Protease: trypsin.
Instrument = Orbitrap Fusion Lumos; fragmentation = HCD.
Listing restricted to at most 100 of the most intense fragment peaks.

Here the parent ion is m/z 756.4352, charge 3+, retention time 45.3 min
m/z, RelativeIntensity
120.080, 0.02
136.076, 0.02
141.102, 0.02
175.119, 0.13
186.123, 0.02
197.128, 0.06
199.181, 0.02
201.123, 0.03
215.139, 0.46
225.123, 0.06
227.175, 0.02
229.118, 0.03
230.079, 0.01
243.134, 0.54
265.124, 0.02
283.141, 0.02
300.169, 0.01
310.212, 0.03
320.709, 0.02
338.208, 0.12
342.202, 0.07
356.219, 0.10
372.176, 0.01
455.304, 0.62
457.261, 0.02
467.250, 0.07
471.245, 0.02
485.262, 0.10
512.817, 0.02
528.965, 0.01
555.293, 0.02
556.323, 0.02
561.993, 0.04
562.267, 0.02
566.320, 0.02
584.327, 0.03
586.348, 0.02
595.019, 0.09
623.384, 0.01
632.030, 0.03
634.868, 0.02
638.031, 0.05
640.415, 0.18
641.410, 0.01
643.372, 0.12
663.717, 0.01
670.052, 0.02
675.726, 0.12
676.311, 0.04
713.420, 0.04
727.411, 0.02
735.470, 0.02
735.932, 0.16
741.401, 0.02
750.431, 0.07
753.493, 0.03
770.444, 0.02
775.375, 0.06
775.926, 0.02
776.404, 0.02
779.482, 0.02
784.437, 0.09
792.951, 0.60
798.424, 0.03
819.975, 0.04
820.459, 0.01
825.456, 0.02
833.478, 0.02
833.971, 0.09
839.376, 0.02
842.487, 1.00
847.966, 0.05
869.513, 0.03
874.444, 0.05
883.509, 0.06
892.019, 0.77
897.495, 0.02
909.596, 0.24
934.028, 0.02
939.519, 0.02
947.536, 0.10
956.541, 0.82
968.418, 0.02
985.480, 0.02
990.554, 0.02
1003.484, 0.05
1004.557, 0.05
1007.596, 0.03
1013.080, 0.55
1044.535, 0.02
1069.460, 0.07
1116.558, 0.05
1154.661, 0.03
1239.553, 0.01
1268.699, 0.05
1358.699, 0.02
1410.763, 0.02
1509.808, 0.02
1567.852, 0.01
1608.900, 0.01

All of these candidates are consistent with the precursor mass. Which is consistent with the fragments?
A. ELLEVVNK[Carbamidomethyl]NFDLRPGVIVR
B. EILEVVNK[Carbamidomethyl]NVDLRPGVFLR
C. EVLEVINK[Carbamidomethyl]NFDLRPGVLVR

A (ELLEVVNK[Carbamidomethyl]NFDLRPGVIVR).

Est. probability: 90%
Ion assignments: 120.080 = Imm-F | 175.119 = y1 | 199.181 = internal LL-CO | 201.123 = internal EV-CO | 215.139 = a2 | 225.123 = b2-H2O | 227.175 = internal LL | 229.118 = internal EV | 243.134 = b2 | 300.169 = internal NK[Carbamidomethyl] | 320.709 = y6^2 | 338.208 = b3-H2O | 342.202 = internal LEV | 356.219 = b3 | 455.304 = y8^2 | 467.250 = b4-H2O | 485.262 = b4 | 512.817 = y9^2 | 566.320 = b5-H2O | 584.327 = b5 | 586.348 = y10^2 | 623.384 = y6-NH3 | 634.868 = y11-NH3^2 | 638.031 = y16^3 | 640.415 = y6 | 643.372 = y11^2 | 675.726 = y17^3 | 713.420 = y18^3 | 727.411 = y12-NH3^2 | 735.932 = y12^2 | 750.431 = p-H2O^3 | 779.482 = y7-NH3 | 784.437 = y13-NH3^2 | 792.951 = y13^2 | 833.478 = y14-H2O^2 | 833.971 = y14-NH3^2 | 842.487 = y14^2 | 883.509 = y15-NH3^2 | 892.019 = y15^2 | 909.596 = y8 | 947.536 = y16-H2O^2 | 956.541 = y16^2 | 1004.557 = y17-NH3^2 | 1007.596 = y9-NH3 | 1013.080 = y17^2 | 1154.661 = y10-NH3 | 1268.699 = y11-NH3 | 1358.699 = b11 | 1567.852 = y13-NH3